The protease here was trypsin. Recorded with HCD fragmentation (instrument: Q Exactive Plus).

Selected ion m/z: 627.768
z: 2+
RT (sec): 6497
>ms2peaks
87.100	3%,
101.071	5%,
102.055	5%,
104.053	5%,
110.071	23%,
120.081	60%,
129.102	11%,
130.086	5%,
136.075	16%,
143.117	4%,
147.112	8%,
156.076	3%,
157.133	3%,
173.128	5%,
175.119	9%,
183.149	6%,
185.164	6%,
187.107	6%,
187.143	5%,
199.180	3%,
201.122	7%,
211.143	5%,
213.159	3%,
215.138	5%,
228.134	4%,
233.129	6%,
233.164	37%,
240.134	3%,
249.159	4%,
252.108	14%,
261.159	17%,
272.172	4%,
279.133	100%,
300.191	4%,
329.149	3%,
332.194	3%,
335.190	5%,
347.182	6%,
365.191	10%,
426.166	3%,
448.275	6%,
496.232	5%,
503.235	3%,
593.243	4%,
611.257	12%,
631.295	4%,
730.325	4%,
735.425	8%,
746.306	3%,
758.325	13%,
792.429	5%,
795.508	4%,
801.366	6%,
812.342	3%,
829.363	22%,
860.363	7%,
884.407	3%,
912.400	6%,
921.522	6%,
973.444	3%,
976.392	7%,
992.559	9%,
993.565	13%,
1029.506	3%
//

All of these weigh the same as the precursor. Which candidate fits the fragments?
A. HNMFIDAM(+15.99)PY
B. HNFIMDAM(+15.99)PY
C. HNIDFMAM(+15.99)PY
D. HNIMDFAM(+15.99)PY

D.

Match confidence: almost certain, 99%
Interpreted peaks: 104.053: immonium M, 110.071: immonium H, 120.081: immonium F, 136.075: immonium Y, 228.134: internal NI, 252.108: b2, 279.133: y2, 347.182: b3-H2O, 365.191: b3, 426.166: y3, 496.232: b4, 593.243: b5-H2O, 611.257: b5, 758.325: b6, 801.366: a7, 812.342: b7-NH3, 829.363: b7, 912.400: b8-CH4SO, 976.392: b8